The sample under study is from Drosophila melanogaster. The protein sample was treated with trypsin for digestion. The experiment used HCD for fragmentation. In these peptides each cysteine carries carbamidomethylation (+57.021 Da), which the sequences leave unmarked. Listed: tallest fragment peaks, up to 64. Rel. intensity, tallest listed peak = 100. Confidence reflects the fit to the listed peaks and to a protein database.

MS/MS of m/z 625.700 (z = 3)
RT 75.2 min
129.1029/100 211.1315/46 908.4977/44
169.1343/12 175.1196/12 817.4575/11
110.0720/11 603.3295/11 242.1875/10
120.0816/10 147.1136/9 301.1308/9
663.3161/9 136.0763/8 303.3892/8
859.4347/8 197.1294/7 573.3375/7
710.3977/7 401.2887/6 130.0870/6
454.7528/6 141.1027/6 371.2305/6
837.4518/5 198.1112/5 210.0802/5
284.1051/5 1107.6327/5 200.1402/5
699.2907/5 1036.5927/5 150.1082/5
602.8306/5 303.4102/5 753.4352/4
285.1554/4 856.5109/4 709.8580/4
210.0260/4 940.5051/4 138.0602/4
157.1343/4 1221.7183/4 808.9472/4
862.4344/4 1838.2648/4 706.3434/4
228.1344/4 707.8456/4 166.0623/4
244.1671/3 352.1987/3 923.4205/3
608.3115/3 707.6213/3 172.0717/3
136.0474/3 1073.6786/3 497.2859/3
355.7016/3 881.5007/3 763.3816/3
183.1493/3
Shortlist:
  LKENGLLAKPTHGDIIR, almost certain
Modified residues: none | Cleavages seen: 10 of 16 | From protein: Ornithine aminotransferase, mitochondrial (Oat, Q9VW26) | Location: 389-405 | Order not shown by the fragments: N4-L7, P10-T11, G13-D14
Peak assignments:
129.1029/100 [?] 211.1315/46 [?] 908.4977/44 [y8]
169.1343/12 [?] 175.1196/12 [y1] 817.4575/11 [y15(2+)]
110.0720/11 [immonium H] 603.3295/11 [?] 242.1875/10 [b2]
120.0816/10 [?] 147.1136/9 [?] 301.1308/9 [?]
663.3161/9 [?] 136.0763/8 [?] 303.3892/8 [?]
859.4347/8 [?] 197.1294/7 [?] 573.3375/7 [y5]
710.3977/7 [y6] 401.2887/6 [y3] 130.0870/6 [?]
454.7528/6 [y8(2+)] 141.1027/6 [?] 371.2305/6 [b3]
837.4518/5 [?] 198.1112/5 [?] 210.0802/5 [?]
284.1051/5 [?] 1107.6327/5 [y10] 200.1402/5 [?]
699.2907/5 [?] 1036.5927/5 [y9] 150.1082/5 [?]
602.8306/5 [?] 303.4102/5 [?] 753.4352/4 [?]
285.1554/4 [NGL internal] 856.5109/4 [?] 709.8580/4 [?]
210.0260/4 [?] 940.5051/4 [?] 138.0602/4 [?]
157.1343/4 [?] 1221.7183/4 [?] 808.9472/4 [y15-NH3(2+)]
862.4344/4 [?] 1838.2648/4 [?] 706.3434/4 [?]
228.1344/4 [?] 707.8456/4 [?] 166.0623/4 [?]
244.1671/3 [?] 352.1987/3 [?] 923.4205/3 [?]
608.3115/3 [?] 707.6213/3 [?] 172.0717/3 [?]
136.0474/3 [?] 1073.6786/3 [?] 497.2859/3 [?]
355.7016/3 [y6(2+)] 881.5007/3 [y16(2+)] 763.3816/3 [?]
183.1493/3 [?]